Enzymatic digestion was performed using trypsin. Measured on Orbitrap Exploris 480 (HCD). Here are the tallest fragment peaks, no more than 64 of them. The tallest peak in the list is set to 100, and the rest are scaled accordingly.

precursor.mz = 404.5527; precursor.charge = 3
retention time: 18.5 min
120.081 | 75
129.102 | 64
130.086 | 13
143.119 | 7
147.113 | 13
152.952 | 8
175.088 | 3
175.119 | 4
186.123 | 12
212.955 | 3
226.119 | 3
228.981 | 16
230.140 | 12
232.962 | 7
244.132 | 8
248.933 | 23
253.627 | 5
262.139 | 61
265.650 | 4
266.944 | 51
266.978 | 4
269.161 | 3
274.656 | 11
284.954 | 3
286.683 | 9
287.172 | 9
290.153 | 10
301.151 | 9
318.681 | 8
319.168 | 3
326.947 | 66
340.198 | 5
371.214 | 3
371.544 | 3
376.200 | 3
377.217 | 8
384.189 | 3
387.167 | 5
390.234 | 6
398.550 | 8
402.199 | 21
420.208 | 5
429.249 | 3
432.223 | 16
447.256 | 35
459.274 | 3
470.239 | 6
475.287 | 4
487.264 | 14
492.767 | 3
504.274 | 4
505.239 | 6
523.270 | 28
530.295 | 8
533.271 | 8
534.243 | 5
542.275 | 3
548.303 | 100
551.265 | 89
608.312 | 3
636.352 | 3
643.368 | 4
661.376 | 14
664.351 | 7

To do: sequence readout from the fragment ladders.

Precursor m/z 404.5527, charge 3+, neutral mass 1210.636 Da.

y ladder, read from the C-terminal end, beginning with water plus a proton (19.018):
y1 147.113: +128.095 = K
y2 262.139: +115.026 = D
y3 390.234: +128.095 = K
y4 447.256: +57.022 = G
y5 548.303: +101.047 = T
Beyond the last y ion, up to the whole peptide (MH+): 663.34 = a gap of unknown composition

b ladder from the N-terminus, baseline proton = 1.007:
b ion 290.153: +289.146 = a gap of unknown composition
b ion 551.265: +261.112 = a gap, perhaps F + N
b ion 664.351: +113.086 = L/I

Together the steps give [289.146 Da][261.112 Da]LTGKDK, with each open stretch written as its mass. L = Leu or Ile.

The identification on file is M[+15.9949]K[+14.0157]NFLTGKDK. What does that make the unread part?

289.146 Da is M[+15.9949]K[+14.0157], whose residues add up to 289.146.
261.112 Da is NF, whose residues add up to 261.111.
Calculated mass 1210.638 Da; observed 1210.636 Da.

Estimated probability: 90%
Identified fragments:
  120.081 immonium F
  129.102 y1-H2O+
  130.086 y1-NH3+
  147.113 y1+
  186.123 int GK
  244.132 y2-H2O+
  262.139 y2+
  265.650 y5-H2O++
  269.161 int TGK-H2O
  274.656 y5++
  287.172 int TGK
  290.153 b2+
  301.151 int GKD
  340.198 b3-CH4SO+
  376.200 a3+
  387.167 b3-NH3+
  390.234 y3+
  398.550 precursor-H2O+++
  402.199 int TGKD
  429.249 y4-H2O+
  447.256 y4+
  487.264 b4-CH4SO+
  523.270 a4+
  530.295 y5-H2O+
  533.271 b9++
  534.243 b4-NH3+
  548.303 y5+
  551.265 b4+
  636.352 a5+
  664.351 b5+